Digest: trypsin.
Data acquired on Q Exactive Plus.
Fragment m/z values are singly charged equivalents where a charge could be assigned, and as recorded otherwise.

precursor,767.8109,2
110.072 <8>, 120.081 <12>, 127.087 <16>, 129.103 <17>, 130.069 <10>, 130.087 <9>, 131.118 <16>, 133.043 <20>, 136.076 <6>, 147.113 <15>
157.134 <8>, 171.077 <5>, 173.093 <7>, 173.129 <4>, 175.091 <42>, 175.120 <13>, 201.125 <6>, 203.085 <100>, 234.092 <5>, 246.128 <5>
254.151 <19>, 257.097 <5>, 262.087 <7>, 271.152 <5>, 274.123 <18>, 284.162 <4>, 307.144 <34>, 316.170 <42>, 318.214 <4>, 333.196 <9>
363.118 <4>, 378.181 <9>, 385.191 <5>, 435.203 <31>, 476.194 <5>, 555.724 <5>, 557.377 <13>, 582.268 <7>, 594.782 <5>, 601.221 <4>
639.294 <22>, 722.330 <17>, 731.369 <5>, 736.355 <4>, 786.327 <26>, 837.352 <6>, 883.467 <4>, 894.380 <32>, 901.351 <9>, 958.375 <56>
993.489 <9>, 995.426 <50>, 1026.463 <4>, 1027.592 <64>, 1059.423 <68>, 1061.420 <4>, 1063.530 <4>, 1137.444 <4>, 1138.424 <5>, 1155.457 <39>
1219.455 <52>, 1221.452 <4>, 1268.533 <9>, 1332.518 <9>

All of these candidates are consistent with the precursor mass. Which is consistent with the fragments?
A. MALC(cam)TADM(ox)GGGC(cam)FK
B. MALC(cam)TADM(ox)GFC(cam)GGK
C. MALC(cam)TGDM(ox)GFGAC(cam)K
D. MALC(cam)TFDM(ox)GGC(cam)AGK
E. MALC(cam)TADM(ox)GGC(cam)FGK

C, sequence MALC(cam)TGDM(ox)GFGAC(cam)K. b and y ions matched: 8 for A, 8 for B, 14 for C, 9 for D and 8 for E.

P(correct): 0.99
Identified fragments: 203.085 is b2, 1059.423 is y10, 958.375 is y9, 1219.455 is y11, 995.426 is y10-CH4SO, 316.170 is b3, 175.091 is a2, 1155.457 is y11-CH4SO, 307.144 is y2, 894.380 is y9-CH4SO, 435.203 is y4, 786.327 is y7, 639.294 is y6, 133.043 is immonium C(cam), 274.123 is internal LC(cam), 722.330 is y7-CH4SO, 129.103 is y1-H2O, 147.113 is y1, 120.081 is immonium F, 901.351 is y8, 130.087 is y1-NH3, 378.181 is y3, 1268.533 is y12-CH4SO, 262.087 is internal C(cam)T, 582.268 is y5, 837.352 is y8-CH4SO, 246.128 is internal LC(cam)-CO, 234.092 is internal C(cam)T-CO, 476.194 is b4, 601.221 is y11-H2O++